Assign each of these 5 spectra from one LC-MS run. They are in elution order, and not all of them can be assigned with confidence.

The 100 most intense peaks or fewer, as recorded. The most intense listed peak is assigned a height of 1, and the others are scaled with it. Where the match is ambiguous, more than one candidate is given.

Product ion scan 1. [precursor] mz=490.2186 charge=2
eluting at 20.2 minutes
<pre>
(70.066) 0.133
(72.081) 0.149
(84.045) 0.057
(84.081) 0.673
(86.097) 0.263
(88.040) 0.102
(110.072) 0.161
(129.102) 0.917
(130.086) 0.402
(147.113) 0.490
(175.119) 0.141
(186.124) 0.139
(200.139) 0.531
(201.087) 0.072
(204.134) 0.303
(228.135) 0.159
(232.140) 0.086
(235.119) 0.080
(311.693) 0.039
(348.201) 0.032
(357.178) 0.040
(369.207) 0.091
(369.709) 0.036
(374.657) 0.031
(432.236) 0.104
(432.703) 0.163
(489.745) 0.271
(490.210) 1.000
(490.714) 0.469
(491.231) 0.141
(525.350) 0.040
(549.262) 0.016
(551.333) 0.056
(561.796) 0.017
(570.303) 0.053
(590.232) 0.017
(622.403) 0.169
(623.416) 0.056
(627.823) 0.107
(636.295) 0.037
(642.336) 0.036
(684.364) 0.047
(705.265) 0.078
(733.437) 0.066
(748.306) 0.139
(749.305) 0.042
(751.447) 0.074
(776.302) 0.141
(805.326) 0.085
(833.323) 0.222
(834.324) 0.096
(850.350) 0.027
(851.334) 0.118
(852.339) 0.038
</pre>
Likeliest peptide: not identified

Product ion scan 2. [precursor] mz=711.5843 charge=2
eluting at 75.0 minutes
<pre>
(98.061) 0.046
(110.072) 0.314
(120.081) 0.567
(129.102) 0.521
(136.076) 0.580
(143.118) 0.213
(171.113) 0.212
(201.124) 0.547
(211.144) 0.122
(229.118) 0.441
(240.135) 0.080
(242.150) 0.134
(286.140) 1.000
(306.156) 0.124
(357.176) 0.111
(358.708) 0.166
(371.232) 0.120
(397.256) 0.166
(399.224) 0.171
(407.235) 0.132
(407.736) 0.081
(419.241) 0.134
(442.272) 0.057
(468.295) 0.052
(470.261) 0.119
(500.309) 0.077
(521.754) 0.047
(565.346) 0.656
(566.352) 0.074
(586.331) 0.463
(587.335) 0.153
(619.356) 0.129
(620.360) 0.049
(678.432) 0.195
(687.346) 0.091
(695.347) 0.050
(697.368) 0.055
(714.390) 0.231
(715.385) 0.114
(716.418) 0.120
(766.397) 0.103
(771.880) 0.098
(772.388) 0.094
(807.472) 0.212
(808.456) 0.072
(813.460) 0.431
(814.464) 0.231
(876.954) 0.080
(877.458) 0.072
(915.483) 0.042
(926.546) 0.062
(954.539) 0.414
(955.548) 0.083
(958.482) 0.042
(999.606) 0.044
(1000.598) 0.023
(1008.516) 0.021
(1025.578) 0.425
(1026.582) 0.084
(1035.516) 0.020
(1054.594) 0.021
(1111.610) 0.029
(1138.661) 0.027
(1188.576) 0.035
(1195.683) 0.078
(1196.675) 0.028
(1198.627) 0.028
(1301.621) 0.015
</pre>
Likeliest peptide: not identified
Some peaks fit a peptide that may have been co-isolated: DLGLAFEIPAHIK (2+, m/z 712.40): b2 229.118, b3 286.140, y3 397.256, b4 399.224, y4 468.295, b5 470.261, y5 565.346, y6 678.432, y7 807.472, y8 954.539, y9 1025.578, y10 1138.661, y11 1195.683

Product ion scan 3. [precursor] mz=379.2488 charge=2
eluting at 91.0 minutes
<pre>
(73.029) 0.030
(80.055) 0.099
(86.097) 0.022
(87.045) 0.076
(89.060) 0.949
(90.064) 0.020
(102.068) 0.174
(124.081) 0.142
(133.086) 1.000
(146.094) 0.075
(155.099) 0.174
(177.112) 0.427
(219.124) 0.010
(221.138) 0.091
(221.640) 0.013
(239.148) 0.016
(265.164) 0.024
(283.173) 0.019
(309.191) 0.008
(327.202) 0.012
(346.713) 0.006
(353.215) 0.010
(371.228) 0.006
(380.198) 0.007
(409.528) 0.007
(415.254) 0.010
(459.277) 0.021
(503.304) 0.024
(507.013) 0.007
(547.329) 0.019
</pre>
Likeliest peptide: no reliable match

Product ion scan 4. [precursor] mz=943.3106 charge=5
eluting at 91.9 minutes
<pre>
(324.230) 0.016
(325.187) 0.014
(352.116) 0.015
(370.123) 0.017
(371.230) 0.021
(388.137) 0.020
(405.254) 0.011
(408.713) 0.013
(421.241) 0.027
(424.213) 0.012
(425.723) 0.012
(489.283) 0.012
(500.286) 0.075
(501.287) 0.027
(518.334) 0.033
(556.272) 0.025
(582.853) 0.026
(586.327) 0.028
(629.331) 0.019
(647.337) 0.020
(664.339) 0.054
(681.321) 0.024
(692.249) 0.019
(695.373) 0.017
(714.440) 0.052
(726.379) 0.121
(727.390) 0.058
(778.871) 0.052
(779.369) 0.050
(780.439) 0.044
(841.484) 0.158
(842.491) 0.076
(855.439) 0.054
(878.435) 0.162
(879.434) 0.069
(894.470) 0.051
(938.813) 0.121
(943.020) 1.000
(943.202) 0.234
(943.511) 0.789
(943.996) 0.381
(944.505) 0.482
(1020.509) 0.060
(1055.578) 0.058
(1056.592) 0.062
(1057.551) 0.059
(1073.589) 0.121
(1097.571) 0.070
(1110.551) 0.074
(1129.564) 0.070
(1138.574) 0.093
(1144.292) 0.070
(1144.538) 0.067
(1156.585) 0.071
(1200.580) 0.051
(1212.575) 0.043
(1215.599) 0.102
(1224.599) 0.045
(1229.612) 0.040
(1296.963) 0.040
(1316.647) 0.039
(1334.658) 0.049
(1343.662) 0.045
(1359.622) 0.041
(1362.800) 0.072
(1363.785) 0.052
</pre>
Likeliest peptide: none found

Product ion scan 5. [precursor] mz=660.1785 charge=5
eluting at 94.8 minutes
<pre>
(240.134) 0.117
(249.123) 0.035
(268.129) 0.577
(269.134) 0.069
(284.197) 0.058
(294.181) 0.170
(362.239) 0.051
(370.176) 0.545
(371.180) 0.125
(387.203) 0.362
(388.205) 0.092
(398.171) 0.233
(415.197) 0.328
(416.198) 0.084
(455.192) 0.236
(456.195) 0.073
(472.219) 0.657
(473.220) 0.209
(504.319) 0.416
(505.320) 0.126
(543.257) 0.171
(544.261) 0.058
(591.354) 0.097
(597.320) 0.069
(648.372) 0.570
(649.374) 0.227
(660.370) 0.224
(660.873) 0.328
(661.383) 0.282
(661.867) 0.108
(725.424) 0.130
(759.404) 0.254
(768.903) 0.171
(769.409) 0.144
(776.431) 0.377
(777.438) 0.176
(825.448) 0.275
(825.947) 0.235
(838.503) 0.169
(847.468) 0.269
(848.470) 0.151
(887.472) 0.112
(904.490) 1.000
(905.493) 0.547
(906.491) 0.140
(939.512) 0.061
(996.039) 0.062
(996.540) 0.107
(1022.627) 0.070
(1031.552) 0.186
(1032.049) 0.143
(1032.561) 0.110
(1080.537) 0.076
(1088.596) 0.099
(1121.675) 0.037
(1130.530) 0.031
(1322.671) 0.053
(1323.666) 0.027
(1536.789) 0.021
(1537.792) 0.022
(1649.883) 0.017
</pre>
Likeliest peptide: none found

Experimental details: The origin of the sample is Mus musculus. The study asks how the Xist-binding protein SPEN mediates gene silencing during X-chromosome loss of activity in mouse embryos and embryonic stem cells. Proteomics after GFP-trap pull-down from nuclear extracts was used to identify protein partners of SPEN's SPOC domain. Sample details: material: nuclear extract; extract: GFP-trap immunoprecipitate. Protein cleavage by trypsin. Precursors were fragmented using HCD; instrument: Q Exactive HF-X.